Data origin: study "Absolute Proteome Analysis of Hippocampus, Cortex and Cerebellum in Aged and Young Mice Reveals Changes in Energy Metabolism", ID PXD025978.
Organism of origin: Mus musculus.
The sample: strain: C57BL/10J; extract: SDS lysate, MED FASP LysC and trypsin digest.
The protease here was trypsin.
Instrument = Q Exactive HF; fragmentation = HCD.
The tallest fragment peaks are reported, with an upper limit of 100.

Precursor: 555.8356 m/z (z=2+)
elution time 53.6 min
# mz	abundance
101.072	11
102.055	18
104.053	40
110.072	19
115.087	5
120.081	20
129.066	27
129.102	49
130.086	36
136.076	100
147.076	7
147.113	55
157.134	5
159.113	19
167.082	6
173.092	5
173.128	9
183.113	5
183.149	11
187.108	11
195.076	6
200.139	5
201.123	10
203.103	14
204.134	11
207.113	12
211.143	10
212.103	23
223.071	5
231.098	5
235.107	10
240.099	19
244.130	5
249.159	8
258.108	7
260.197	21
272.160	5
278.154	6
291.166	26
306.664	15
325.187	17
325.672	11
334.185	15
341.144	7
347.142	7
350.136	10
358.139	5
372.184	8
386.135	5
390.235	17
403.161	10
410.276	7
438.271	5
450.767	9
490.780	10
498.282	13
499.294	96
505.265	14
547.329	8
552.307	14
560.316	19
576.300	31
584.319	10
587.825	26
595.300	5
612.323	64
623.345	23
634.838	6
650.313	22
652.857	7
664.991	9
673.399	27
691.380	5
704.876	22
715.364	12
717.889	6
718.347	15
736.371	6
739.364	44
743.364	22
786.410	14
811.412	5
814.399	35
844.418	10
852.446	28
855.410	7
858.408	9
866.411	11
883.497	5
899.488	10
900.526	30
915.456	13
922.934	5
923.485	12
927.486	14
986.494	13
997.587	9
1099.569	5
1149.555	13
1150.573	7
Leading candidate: LPNLLGRAEK [very strong]
Modifications: none
Monoisotopic mass: 1109.6557 Da
Mass error: +0.9 ppm
Bonds covered: 6 of 9
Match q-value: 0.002
Organism: Mus musculus
Stretches of unproven order: G6-E9
Labelled peaks: immonium E at 102.055; y_1-H2O at 129.102; y_1-NH3 at 130.086; y_1 at 147.113; a_2 at 183.149; b_2 at 211.143; b_3 at 325.187; a_4 at 410.276; b_4 at 438.271; y_8++ at 450.767; y_9-NH3++ at 490.780; y_9++ at 499.294; y_5 at 560.316; y_6 at 673.399; y_8-NH3 at 883.497; y_8 at 900.526; y_9 at 997.587
Looks chimeric with: NRVQNMALYADVSGK, charge 3, m/z 555.95; its peaks: y_2 at 204.134; y_3 at 291.166; y_4 at 390.235; b_4 at 498.282; y_5 at 505.265; y_6 at 576.300; b_5 at 612.323; y_7 at 739.364; b_6 at 743.364; b_7 at 814.399; y_8 at 852.446; y_9 at 923.485; b_8 at 927.486